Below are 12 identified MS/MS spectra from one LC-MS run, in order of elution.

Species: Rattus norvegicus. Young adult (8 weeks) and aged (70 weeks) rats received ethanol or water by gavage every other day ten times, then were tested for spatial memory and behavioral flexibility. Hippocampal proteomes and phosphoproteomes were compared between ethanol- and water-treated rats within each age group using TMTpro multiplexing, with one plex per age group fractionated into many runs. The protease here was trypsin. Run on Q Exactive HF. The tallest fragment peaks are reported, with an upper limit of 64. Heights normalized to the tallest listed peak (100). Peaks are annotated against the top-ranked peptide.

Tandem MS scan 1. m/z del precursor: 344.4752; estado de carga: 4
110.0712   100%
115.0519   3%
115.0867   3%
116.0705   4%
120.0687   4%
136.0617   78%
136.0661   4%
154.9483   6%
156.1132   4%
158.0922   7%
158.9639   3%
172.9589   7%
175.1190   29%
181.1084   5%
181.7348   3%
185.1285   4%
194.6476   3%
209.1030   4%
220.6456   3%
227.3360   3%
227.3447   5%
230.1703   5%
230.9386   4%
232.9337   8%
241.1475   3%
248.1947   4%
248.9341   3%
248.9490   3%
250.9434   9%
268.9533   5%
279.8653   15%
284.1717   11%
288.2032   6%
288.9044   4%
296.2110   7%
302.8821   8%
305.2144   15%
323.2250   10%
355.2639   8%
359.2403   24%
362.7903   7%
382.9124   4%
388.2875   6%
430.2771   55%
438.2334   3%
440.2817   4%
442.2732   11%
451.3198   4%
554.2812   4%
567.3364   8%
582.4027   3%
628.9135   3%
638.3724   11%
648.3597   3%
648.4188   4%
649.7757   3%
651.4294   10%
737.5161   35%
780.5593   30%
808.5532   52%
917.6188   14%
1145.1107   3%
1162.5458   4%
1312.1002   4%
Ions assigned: y1 +R = 175.1190; y2 +I = 288.2032; y3 +A = 359.2403; y4 +A = 430.2771; y5 +H = 567.3364; y5++ = 284.1717; y6 +A = 638.3724; b1 +[TMTpro]-K[TMTpro] = 737.5161; b2 +A = 808.5532; y1-NH3 = 158.0922; a2 = 780.5593; a3 = 917.6188; int(AH-CO) = 181.1084; int(AI) = 185.1285; int(AH) = 209.1030; immonium H = 110.0712; tag ion = 305.2144
Top hit: [TMTpro]-K[TMTpro]AHAAIR [confident]
Calculated mass: 1373.8752 Da | Precursor error: -2.6 ppm | Intensity explained: 57%

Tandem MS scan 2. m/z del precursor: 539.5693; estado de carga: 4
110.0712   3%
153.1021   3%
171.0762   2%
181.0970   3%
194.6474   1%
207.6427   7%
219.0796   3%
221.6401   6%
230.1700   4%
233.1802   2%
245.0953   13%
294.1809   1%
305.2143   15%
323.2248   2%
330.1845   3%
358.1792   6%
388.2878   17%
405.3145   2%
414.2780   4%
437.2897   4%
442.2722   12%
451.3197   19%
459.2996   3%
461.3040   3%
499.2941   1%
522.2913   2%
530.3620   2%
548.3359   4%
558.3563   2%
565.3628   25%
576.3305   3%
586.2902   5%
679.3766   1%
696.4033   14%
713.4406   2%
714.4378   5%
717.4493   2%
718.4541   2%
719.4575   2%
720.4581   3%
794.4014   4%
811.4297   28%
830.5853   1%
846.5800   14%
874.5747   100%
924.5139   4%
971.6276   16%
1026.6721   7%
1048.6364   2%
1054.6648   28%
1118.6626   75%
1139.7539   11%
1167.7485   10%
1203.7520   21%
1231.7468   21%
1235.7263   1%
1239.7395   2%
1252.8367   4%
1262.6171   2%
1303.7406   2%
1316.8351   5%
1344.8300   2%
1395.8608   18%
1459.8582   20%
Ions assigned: y1 +K[TMTpro] = 451.3197; y2 +N = 565.3628; y3 +M = 696.4033; y4 +D = 811.4297; y5 +I = 924.5139; b1 +[TMTpro]-H = 442.2722; b1++ = 221.6401; b2 +K[TMTpro] = 874.5747; b3 +P = 971.6276; b4 +M[Oxidation] = 1118.6626; b5 +L = 1231.7468; b6 +I = 1344.8300; b7 +D = 1459.8582; y2-NH3 = 548.3359; y3-NH3 = 679.3766; y4-NH3 = 794.4014; b4-CH4SO = 1054.6648; b5-CH4SO = 1167.7485; b7-CH4SO = 1395.8608; a1 = 414.2780; a2 = 846.5800; a5 = 1203.7520; a6 = 1316.8351; int(PM[Oxidation]) = 245.0953; int(PM[Oxidation]L) = 358.1792; int(K[TMTpro]P) = 530.3620; int(PM[Oxidation]LID) = 586.2902; immonium H = 110.0712; tag ion = 305.2143
Top hit: [TMTpro]-HK[TMTpro]PM[Oxidation]LIDMNK[TMTpro] [confident]
Calculated mass: 2154.2475 Da | Precursor error: +0.3 ppm | Intensity explained: 81% | Protein match: Plectin (Plec, P30427) | Species: Rattus norvegicus

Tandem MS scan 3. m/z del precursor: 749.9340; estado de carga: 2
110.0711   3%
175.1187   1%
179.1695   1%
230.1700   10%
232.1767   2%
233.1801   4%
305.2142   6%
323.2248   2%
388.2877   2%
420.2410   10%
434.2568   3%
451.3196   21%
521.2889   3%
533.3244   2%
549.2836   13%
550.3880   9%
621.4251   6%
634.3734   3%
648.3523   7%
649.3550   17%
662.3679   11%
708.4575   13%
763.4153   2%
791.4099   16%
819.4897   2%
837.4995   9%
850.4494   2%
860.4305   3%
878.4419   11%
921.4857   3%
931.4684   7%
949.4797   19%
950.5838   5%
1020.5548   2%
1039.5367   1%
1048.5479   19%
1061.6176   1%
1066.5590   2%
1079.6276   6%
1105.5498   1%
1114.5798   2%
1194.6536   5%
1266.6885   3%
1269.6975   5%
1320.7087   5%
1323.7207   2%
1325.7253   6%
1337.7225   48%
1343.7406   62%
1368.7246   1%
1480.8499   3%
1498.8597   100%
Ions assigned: y1 +K[TMTpro] = 451.3196; y2 +V = 550.3880; y3 +A = 621.4251; y4 +S = 708.4575; y5 +E = 837.4995; y6 +I = 950.5838; y7 +E = 1079.6276; b1 +[TMTpro]-D = 420.2410; b2 +E = 549.2836; b3 +I = 662.3679; b4 +E = 791.4099; b5 +S = 878.4419; b6 +A = 949.4797; b7 +V = 1048.5479; y5-H2O = 819.4897; y7-H2O = 1061.6176; b5-H2O = 860.4305; b6-H2O = 931.4684; a2 = 521.2889; a3 = 634.3734; a4 = 763.4153; a5 = 850.4494; a6 = 921.4857; a7 = 1020.5548; parent = 1498.8597; tag ion = 305.2142
Top hit: [TMTpro]-DEIESAVK[TMTpro] [confident]
Calculated mass: 1497.8536 Da | Precursor error: -0.1 ppm | Intensity explained: 60%

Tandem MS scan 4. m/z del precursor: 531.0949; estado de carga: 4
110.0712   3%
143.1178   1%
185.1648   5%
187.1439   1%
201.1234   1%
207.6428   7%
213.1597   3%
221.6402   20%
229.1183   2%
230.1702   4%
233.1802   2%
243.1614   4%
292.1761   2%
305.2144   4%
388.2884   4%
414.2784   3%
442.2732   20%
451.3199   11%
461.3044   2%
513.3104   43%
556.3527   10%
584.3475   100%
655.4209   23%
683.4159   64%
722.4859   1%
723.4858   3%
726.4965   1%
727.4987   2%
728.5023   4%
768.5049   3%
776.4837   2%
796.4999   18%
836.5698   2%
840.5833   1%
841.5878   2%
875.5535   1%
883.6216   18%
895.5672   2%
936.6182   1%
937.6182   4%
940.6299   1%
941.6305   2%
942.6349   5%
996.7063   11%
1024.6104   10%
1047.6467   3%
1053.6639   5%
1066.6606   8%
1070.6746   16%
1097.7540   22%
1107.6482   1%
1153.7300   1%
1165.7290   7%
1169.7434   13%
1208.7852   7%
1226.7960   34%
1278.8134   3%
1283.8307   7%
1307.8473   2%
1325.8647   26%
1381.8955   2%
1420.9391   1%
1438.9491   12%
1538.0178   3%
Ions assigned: y1 +K[TMTpro] = 451.3199; y2 +K[TMTpro] = 883.6216; y3 +I = 996.7063; y4 +T = 1097.7540; y5 +E = 1226.7960; y6 +V = 1325.8647; y7 +L = 1438.9491; y8 +V = 1538.0178; b1 +[TMTpro]-H = 442.2732; b1++ = 221.6402; b2 +A = 513.3104; b3 +A = 584.3475; b4 +V = 683.4159; b5 +L = 796.4999; b6 +V = 895.5672; b7 +E = 1024.6104; y5-H2O = 1208.7852; y6-H2O = 1307.8473; y7-H2O = 1420.9391; b8-H2O = 1107.6482; a1 = 414.2784; a3 = 556.3527; a4 = 655.4209; a5 = 768.5049; int(VL-CO) = 185.1648; int(VE-CO) = 201.1234; int(VL) = 213.1597; int(VE) = 229.1183; int(ETIK[TMTpro]) = 776.4837; immonium H = 110.0712; tag ion = 305.2144
Top hit: [TMTpro]-HAAVLVETIK[TMTpro]K[TMTpro] [confident]
Calculated mass: 2120.3503 Da | Precursor error: +0.1 ppm | Intensity explained: 80% | Protein match: CLIP-associating protein 2 (Clasp2, Q99JD4) | Species: Rattus norvegicus

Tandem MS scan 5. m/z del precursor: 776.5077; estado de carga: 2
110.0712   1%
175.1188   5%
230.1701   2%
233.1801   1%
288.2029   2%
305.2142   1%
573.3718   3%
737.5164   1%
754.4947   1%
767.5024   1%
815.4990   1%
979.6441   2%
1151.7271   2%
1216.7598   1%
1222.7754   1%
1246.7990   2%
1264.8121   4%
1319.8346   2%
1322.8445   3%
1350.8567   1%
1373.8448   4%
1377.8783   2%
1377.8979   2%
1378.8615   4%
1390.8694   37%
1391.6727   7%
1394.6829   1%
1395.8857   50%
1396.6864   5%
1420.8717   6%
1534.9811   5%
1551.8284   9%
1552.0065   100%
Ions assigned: y1 +R = 175.1188; y2 +I = 288.2029; y5 +ATL = 573.3718; y7 +LE = 815.4990; b1 +[TMTpro]-K[TMTpro] = 737.5164; b3 +LE = 979.6441; b5 +AT = 1151.7271; b6 +L = 1264.8121; b7 +I = 1377.8979; b6-H2O = 1246.7990; parent-H2O++ = 767.5024; parent = 1552.0065; tag ion = 305.2142
Top hit: [TMTpro]-K[TMTpro]LEATLIR [fairly confident]
Calculated mass: 1551.0005 Da | Precursor error: +0.2 ppm | Intensity explained: 47% | Protein match: Dipeptidyl peptidase 2 (Dpp7, Q9EPB1) | Species: Rattus norvegicus

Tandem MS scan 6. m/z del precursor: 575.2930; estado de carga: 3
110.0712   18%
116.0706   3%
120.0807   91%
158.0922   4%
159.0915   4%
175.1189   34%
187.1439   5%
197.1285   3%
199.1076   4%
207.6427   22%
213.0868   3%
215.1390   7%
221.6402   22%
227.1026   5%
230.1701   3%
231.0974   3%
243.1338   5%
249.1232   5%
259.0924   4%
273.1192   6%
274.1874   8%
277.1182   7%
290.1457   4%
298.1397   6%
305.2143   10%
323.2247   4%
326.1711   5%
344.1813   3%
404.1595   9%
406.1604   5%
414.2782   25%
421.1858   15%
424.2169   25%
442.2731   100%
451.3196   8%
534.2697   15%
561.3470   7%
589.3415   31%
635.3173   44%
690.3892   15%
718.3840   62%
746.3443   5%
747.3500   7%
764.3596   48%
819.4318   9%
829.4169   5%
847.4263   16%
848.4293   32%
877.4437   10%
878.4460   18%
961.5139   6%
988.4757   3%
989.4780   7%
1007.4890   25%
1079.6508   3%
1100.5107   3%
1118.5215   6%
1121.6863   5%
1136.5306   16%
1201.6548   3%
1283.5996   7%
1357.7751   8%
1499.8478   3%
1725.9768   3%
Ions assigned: y1 +R = 175.1189; y2 +D = 290.1457; y3 +M = 421.1858; y4 +I = 534.2697; y5 +T = 635.3173; y6 +E = 764.3596; y7 +L = 877.4437; b1 +[TMTpro]-H = 442.2731; b1++ = 221.6402; b2 +F = 589.3415; b3 +E = 718.3840; b4 +E = 847.4263; b4++ = 424.2169; y1-NH3 = 158.0922; y2-NH3 = 273.1192; y3-NH3 = 404.1595; y6-H2O = 746.3443; y8-H2O = 988.4757; b4-H2O = 829.4169; a1 = 414.2782; a2 = 561.3470; a3 = 690.3892; a4 = 819.4318; int(TI-CO) = 187.1439; int(TI-H2O) = 197.1285; int(ET-H2O) = 213.0868; int(TI) = 215.1390; int(ET) = 231.0974; int(EL) = 243.1338; int(FE-CO) = 249.1232; int(EE) = 259.0924; int(FE) = 277.1182; int(LET-H2O) = 326.1711; int(LET) = 344.1813; int(FEE) = 406.1604; immonium H = 110.0712; immonium F = 120.0807; tag ion = 305.2143
Top hit: [TMTpro]-HFEELETIMDR [confident]
Calculated mass: 1722.8572 Da | Precursor error: +0.0 ppm | Intensity explained: 76%

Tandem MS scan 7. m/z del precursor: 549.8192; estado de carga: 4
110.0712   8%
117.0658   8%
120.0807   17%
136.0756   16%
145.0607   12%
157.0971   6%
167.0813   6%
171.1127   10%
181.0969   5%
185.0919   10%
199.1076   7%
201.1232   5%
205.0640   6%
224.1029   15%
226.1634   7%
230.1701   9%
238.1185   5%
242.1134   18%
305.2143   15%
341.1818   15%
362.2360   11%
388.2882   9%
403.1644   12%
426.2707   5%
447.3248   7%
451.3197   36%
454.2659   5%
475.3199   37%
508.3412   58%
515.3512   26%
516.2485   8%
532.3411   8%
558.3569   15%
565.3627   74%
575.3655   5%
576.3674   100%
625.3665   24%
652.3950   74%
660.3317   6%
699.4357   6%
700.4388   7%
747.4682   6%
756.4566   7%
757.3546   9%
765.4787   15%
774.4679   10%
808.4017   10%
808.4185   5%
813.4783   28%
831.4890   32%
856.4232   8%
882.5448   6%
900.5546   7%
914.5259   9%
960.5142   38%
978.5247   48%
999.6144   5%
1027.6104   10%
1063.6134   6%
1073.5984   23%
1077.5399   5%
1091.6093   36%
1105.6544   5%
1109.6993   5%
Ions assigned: y1 +K[TMTpro] = 451.3197; y1++ = 226.1634; y2 +G = 508.3412; y3 +G = 565.3627; y4 +S = 652.3950; y5 +L = 765.4787; y9 = 1105.6544; b1 +[TMTpro]-G = 362.2360; b2 +L = 475.3199; b3 +T = 576.3674; b5 +PT = 774.4679; b6 +G = 831.4890; b7 +M[Oxidation] = 978.5247; b8 +L = 1091.6093; y5-H2O = 747.4682; b3-H2O = 558.3569; b5-H2O = 756.4566; b6-H2O = 813.4783; b7-CH4SO = 914.5259; b7-H2O = 960.5142; b8-CH4SO = 1027.6104; b8-H2O = 1073.5984; a2 = 447.3248; a8 = 1063.6134; int(SG-CO) = 117.0658; int(SG) = 145.0607; int(GV) = 157.0971; int(PS-H2O) = 167.0813; int(TP-CO) = 171.1127; int(TP-H2O) = 181.0969; int(PS) = 185.0919; int(TP) = 199.1076; int(LS) = 201.1232; int(GM[Oxidation]) = 205.0640; int(PSG-H2O) = 224.1029; int(PSG) = 242.1134; int(PSGV) = 341.1818; int(PTGM[Oxidation]) = 403.1644; int(PSGVL) = 454.2659; int(PTGM[Oxidation]L) = 516.2485; tag ion = 305.2143
Top hit: [TMTpro]-GLTPTGM[Oxidation]LPSGVLSGGK[TMTpro] [confident]
Calculated mass: 2195.2481 Da | Precursor error: -0.2 ppm | Intensity explained: 80% | Protein match: Protein phosphatase 3 catalytic subunit alpha (Ppp3ca, P63329) | Species: Rattus norvegicus

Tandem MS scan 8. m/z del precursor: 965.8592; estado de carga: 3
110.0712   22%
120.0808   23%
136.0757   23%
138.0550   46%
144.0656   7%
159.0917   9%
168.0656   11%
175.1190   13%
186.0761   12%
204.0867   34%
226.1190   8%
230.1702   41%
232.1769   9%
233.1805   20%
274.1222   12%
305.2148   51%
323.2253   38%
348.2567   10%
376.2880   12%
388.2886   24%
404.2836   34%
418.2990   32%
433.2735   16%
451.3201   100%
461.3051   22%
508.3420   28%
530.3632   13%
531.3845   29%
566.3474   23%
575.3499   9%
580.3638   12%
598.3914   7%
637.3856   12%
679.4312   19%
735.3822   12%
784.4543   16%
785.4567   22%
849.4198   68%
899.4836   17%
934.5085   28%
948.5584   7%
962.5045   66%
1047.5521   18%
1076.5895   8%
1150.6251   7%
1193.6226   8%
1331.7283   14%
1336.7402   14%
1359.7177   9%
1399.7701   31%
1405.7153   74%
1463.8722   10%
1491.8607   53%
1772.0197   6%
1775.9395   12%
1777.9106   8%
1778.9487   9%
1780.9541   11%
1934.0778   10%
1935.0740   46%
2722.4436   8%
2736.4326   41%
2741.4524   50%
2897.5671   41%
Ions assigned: y1 +K[TMTpro] = 451.3201; y2 +G = 508.3420; y3 +E = 637.3856; y4 +F = 784.4543; y5 +D = 899.4836; y7 +FF = 1193.6226; y11 = 1934.0778; b1 +[TMTpro]-V = 404.2836; b2 +G = 461.3051; b3 +N = 575.3499; b4 +C[Carbamidomethyl] = 735.3822; b5 +N = 849.4198; b6 +I = 962.5045; b8 +PK[TMTpro] = 1491.8607; b13-H2O++ = 1047.5521; a1 = 376.2880; a6 = 934.5085; a8 = 1463.8722; immonium F = 120.0808; tag ion = 305.2148
Top hit: [TMTpro]-VGNC[Carbamidomethyl]NIPK[TMTpro]PNFFDFEGK[TMTpro] [confident]
Calculated mass: 2894.5571 Da | Precursor error: -0.4 ppm | Intensity explained: 40% | Protein match: Acyl-CoA-binding domain-containing protein 6 (Acbd6, Q5RJK8) | Species: Rattus norvegicus

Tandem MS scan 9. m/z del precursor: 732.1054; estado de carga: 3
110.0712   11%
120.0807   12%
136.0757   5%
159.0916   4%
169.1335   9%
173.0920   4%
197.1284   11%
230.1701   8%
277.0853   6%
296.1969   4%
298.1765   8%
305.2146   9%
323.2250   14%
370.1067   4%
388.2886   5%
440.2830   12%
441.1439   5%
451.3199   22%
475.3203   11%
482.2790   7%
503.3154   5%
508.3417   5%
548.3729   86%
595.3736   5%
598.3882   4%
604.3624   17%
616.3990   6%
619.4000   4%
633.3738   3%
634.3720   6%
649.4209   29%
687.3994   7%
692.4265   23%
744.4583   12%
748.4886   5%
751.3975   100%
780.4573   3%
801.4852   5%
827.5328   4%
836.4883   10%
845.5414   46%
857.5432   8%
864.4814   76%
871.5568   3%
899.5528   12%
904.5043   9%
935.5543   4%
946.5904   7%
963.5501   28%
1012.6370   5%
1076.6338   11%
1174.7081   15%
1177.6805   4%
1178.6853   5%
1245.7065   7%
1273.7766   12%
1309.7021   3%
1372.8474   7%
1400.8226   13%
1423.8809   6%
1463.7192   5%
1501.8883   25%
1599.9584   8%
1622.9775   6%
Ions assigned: y1 +K[TMTpro] = 451.3199; y2 +P = 548.3729; y3 +T = 649.4209; y4 +V = 748.4886; y5 +P = 845.5414; y6 +T = 946.5904; b2 +[TMTpro]-GL = 475.3203; b3 +E = 604.3624; b4 +M[Oxidation] = 751.3975; b5 +L = 864.4814; b6 +V = 963.5501; b7 +L = 1076.6338; b8 +T = 1177.6805; y5-H2O = 827.5328; b4-CH4SO = 687.3994; b6-CH4SO = 899.5528; b7-CH4SO = 1012.6370; a5 = 836.4883; a6 = 935.5543; int(PV-CO) = 169.1335; int(TA) = 173.0920; int(PV) = 197.1284; int(EM[Oxidation]) = 277.0853; int(TPV) = 298.1765; tag ion = 305.2146; b8 13C = 1178.6853
Top hit: [TMTpro]-GLEM[Oxidation]LVLTATPVTPK[TMTpro] [confident]
Calculated mass: 2193.2940 Da | Precursor error: +0.2 ppm | Intensity explained: 64% | Protein match: F-box protein 41 (Fbxo41, A0A0G2K9A9) | Species: Rattus norvegicus

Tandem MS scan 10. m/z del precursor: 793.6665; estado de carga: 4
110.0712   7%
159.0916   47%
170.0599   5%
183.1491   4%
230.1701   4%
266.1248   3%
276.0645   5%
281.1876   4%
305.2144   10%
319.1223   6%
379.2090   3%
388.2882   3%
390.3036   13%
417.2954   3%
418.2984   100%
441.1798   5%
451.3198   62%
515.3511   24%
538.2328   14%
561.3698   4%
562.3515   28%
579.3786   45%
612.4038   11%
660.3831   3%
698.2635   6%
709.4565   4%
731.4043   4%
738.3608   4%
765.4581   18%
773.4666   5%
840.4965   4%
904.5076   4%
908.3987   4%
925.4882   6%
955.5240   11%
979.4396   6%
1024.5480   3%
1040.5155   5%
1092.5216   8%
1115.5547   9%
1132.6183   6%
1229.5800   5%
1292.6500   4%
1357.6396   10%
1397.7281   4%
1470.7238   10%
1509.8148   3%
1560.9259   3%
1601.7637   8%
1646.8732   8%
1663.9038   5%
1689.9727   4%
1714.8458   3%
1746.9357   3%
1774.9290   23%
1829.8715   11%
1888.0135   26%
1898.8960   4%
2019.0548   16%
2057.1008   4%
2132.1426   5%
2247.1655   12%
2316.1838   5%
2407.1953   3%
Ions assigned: y1 +K[TMTpro] = 451.3198; y2 +Q = 579.3786; y3 +W = 765.4581; y4 +C[Carbamidomethyl] = 925.4882; y5 +D = 1040.5155; y8 +LML = 1397.7281; y14 = 2057.1008; b1 +[TMTpro]-L = 418.2984; b2 +P = 515.3511; b3 +P = 612.4038; b4 +P = 709.4565; b5 +M = 840.4965; b6 +D = 955.5240; b7 +C[Carbamidomethyl] = 1115.5547; b11 = 1509.8148; b12 +H = 1646.8732; b13 +Q = 1774.9290; b14 +L = 1888.0135; b15 +M = 2019.0548; b16 +L = 2132.1426; b17 +D = 2247.1655; b18 +C[Carbamidomethyl] = 2407.1953; y2-H2O = 561.3698; y2-NH3 = 562.3515; a1 = 390.3036; a13 = 1746.9357; int(HQ) = 266.1248; int(DC[Carbamidomethyl]) = 276.0645; int(LHQ) = 379.2090; int(PPMD) = 441.1798; int(PPPMD) = 538.2328; int(PIALHQ) = 660.3831; int(PPPMDC[Carbamidomethyl]) = 698.2635; immonium H = 110.0712; immonium W = 159.0916; tag ion = 305.2144
Top hit: [TMTpro]-LPPPMDC[Carbamidomethyl]PIALHQLMLDC[Carbamidomethyl]WQK[TMTpro] [confident]
Calculated mass: 3170.6398 Da | Precursor error: -0.9 ppm | Intensity explained: 79% | Protein match: receptor protein-tyrosine kinase (Epha4, D3ZZK3) | Species: Rattus norvegicus

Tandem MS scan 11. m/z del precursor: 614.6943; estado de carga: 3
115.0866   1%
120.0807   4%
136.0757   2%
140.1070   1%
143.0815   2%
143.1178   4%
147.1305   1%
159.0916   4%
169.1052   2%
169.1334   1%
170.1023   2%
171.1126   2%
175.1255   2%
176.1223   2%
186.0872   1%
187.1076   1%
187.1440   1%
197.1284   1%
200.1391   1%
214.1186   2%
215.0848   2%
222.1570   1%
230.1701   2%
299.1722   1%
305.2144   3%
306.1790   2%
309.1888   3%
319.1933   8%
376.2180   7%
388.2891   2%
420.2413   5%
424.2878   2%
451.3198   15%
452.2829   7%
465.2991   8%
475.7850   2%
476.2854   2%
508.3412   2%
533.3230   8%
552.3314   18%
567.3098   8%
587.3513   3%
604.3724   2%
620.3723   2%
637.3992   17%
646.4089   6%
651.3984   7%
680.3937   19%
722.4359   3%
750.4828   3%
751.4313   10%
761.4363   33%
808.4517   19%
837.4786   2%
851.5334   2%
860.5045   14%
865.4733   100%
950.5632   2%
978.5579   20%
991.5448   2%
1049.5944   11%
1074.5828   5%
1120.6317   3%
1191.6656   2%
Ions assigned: y1 +K[TMTpro] = 451.3198; y2 +W = 637.3992; y3 +L = 750.4828; y4 +T = 851.5334; b1 +[TMTpro]-D = 420.2413; b2 +L = 533.3230; b3 +I = 646.4089; b4 +D = 761.4363; b5 +V = 860.5045; b6 +M = 991.5448; y2-NH3 = 620.3723; b7-H2O = 1074.5828; immonium W = 159.0916; tag ion = 305.2144
Top hit: [TMTpro]-DLIDVMTLWK[TMTpro] [confident]
Calculated mass: 1841.0618 Da | Precursor error: -0.4 ppm | Intensity explained: 28% | Protein match: F-box only protein 6 (Fbxo6, Q923V4) | Species: Rattus norvegicus

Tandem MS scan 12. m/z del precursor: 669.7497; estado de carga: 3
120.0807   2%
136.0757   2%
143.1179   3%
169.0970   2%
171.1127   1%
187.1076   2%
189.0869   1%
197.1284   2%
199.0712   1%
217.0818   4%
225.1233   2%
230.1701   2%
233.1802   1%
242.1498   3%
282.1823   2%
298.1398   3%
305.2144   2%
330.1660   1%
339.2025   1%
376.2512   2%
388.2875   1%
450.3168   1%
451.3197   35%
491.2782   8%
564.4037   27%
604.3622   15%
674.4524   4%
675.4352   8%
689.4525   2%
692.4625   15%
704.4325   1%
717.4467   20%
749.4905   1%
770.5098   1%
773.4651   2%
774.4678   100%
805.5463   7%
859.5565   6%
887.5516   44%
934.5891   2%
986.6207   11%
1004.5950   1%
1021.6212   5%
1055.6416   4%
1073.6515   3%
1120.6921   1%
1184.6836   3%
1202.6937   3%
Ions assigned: y1 +K[TMTpro] = 451.3197; y2 +L = 564.4037; y3 +Q = 692.4625; y4 +L = 805.5463; y5 +E = 934.5891; y6 +S = 1021.6212; y7 +V = 1120.6921; b1 +[TMTpro]-A = 376.2512; b2 +D = 491.2782; b3 +L = 604.3622; b4 +L = 717.4467; b5 +G = 774.4678; b6 +I = 887.5516; b7 +V = 986.6207; b8 +S = 1073.6515; b9 +E = 1202.6937; y3-H2O = 674.4524; y3-NH3 = 675.4352; y6-NH3 = 1004.5950; b8-H2O = 1055.6416; b9-H2O = 1184.6836; a4 = 689.4525; a6 = 859.5565; int(LG-CO) = 143.1179; int(VS-H2O) = 169.0970; int(LG) = 171.1127; int(VS) = 187.1076; int(SE-CO) = 189.0869; int(SE-H2O) = 199.0712; int(SE) = 217.0818; int(LQ) = 242.1498; int(SEL) = 330.1660; tag ion = 305.2144
Top hit: [TMTpro]-ADLLGIVSELQLK[TMTpro] [confident]
Calculated mass: 2006.2273 Da | Precursor error: -0.0 ppm | Intensity explained: 93%